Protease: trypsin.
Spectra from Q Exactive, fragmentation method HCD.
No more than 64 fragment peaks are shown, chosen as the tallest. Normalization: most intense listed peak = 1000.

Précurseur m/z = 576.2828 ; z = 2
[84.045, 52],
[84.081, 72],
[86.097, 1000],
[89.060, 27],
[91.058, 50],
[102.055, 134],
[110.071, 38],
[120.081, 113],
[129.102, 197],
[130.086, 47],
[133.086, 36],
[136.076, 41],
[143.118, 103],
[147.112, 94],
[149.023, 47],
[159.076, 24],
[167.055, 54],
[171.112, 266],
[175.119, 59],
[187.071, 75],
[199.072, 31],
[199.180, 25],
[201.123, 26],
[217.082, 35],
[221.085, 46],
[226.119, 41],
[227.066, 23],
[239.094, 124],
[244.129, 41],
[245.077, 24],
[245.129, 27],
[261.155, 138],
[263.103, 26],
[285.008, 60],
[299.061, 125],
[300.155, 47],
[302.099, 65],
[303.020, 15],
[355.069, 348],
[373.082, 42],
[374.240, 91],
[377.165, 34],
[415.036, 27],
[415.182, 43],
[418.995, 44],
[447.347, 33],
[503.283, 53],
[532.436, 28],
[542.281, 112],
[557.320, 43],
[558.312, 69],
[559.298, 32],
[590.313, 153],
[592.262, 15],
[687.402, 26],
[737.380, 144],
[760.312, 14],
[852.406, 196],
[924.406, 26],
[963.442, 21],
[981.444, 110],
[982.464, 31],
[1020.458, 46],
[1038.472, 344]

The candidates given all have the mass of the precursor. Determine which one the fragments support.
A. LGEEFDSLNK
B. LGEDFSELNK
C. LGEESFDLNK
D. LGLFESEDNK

(B)

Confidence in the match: secure, 99%
Ions assigned: immonium L/I = 86.097 | y9 = 1038.472 | b2 = 171.112 | y1-H2O = 129.102 | y7 = 852.406 | y5 = 590.313 | y6 = 737.380 | y2 = 261.155 | immonium E = 102.055 | immonium F = 120.081 | y8 = 981.444 | a2 = 143.118 | y1 = 147.112 | y3 = 374.240 | internal GE = 187.071 | immonium K-NH3 = 84.081 | internal GED = 302.099 | y4 = 503.283 | immonium E-H2O = 84.045 | y1-NH3 = 130.086 | b3 = 300.155 | y9-H2O = 1020.458 | b4 = 415.182 | y2-NH3 = 244.129 | internal SE = 217.082 | internal SE-H2O = 199.072 | internal DF = 263.103 | internal GE-CO = 159.076 | internal ED = 245.077 | internal ED-H2O = 227.066 | y8-H2O = 963.442 | b7-H2O = 760.312